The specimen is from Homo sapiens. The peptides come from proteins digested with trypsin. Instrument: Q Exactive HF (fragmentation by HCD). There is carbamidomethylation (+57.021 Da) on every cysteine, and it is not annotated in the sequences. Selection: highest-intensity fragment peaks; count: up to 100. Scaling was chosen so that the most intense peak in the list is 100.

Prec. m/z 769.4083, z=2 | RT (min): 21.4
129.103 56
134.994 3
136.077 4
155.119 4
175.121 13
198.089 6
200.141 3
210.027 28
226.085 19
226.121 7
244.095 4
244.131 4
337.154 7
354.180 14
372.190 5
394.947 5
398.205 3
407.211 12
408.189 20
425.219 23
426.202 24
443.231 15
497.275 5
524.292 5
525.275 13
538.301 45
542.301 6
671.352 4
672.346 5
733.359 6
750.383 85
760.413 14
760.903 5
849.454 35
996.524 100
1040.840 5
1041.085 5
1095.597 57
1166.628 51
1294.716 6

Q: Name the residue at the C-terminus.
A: The residue is arginine (R).

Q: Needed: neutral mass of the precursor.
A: 1536.802 Da [(m/z − 1.00728) × 2].

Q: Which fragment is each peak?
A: y1 +R at 175.121, y3 +YS at 425.219, y4 +I at 538.301, y6 +PD at 750.383, y7 +V at 849.454, y8 +F at 996.524, y9 +V at 1095.597, y10 +A at 1166.628, y11 +K at 1294.716, b2 +QD at 244.095, b3 +K at 372.190, b4 +A at 443.231, b5 +V at 542.301, y3-H2O at 407.211, y3-NH3 at 408.189, y6-NH3 at 733.359, b2-H2O at 226.085, b3-H2O at 354.180, b4-NH3 at 426.202, b5-H2O at 524.292, b5-NH3 at 525.275, b6-H2O at 671.352, b6-NH3 at 672.346, prec-H2O(2+) at 760.413, prec-NH3(2+) at 760.903, int(KA) at 200.141, int(DK) at 244.131, Y immonium at 136.077

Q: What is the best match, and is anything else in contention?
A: QDKAVFVPDIYSR, confident

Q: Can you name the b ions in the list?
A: b2, b3, b4 and b5.

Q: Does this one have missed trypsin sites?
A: 1; cleavage was missed after K3.

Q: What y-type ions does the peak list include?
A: y1, y3, y4, y6, y7, y8, y9, y10 and y11.